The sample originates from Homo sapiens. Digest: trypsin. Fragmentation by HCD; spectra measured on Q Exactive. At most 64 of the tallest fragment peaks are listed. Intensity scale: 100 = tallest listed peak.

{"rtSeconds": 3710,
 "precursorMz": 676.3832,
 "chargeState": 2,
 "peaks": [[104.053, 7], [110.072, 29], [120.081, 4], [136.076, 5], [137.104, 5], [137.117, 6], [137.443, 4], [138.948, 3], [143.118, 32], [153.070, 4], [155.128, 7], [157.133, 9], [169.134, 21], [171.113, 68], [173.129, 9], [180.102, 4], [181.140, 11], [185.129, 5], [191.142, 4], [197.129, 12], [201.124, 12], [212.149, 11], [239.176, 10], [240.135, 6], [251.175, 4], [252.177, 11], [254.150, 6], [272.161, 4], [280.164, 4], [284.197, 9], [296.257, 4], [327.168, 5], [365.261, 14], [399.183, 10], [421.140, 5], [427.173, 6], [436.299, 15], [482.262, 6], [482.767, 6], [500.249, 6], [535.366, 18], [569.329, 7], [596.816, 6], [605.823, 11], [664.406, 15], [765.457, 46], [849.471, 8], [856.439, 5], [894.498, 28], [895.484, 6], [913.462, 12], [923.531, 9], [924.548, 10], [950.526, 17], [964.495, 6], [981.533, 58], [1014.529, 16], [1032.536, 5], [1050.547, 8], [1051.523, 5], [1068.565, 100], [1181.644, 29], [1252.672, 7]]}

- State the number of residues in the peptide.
  It has 13 residues.

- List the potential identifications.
  VALSSETEVALAR(+6)
Reliability: 0.99
Lower-ranked matches: n/a

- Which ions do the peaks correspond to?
  143.118 -> a2 | 157.133 -> int. AL-CO | 171.113 -> b2 | 173.129 -> int. LS-CO | 181.140 -> y1 | 185.129 -> int. AL | 201.124 -> int. LS | 252.177 -> y2 | 254.150 -> int. ALS-H2O | 272.161 -> int. ALS | 284.197 -> b3 | 365.261 -> y3 | 436.299 -> y4 | 482.262 -> y9-H2O++ | 482.767 -> y9-H2O++ 13C | 535.366 -> y5 | 664.406 -> y6 | 765.457 -> y7 | 894.498 -> y8 | 981.533 -> y9 | 1050.547 -> y10-H2O | 1068.565 -> y10 | 1181.644 -> y11

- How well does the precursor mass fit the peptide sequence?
  The deviation from the calculated m/z of 676.3798 is +5.0 ppm.

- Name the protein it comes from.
  Microtubule-associated protein 4 (MAP4, P27816), residues 436 to 448.